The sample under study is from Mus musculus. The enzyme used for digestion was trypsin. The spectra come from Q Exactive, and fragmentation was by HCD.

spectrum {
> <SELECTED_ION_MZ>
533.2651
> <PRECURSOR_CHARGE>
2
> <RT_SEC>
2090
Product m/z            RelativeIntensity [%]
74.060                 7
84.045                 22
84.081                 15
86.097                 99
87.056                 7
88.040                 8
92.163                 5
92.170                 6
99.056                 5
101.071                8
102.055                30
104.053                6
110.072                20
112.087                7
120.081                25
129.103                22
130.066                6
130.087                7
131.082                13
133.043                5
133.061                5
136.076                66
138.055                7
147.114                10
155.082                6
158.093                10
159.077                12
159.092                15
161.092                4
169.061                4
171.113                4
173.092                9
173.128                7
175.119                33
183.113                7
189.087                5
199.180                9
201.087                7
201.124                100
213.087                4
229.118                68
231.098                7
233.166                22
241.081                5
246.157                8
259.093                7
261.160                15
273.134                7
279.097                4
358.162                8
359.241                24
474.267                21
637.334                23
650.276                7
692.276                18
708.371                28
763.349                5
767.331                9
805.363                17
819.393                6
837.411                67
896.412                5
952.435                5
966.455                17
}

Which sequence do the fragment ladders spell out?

Neutral mass 1064.516 Da (precursor m/z 533.2651, 2+).

In the y series, reading runs from the C-terminus and begins at water plus a proton (19.018):
y1 175.119: +156.101 = R
y2 246.157: +71.038 = A
y3 359.241: +113.084 = L/I
y4 474.267: +115.026 = D
y5 637.334: +163.067 = Y
y6 708.371: +71.037 = A
y7 837.411: +129.040 = E
y8 966.455: +129.044 = E
The gap from the last y ion to the whole peptide (MH+) is 99.07, which corresponds to V

We read the b series from the N-terminus, starting from a proton (1.007):
b2 229.118: +228.111 = tentatively D + L/I, or E + V, or M + P, order unknown
b3 358.162: +129.044 = E

Peptide: VEEAYDLAR | calculated mass: 1064.514 Da. The steps do not tell L from I, so the letters chosen there are not shown by the ladders.

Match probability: 99%
Fragment annotation: 84.045 (immonium E-H2O), 86.097 (immonium L/I), 88.040 (immonium D), 102.055 (immonium E), 112.087 (immonium R-NH3), 136.076 (immonium Y), 158.093 (y1-NH3), 173.092 (internal EA-CO), 175.119 (y1), 201.087 (internal EA), 201.124 (a2), 229.118 (b2), 231.098 (internal EE-CO), 241.081 (internal EE-H2O), 246.157 (y2), 259.093 (internal EE), 279.097 (internal YD), 358.162 (b3), 359.241 (y3), 474.267 (y4), 637.334 (y5), 708.371 (y6), 837.411 (y7), 966.455 (y8)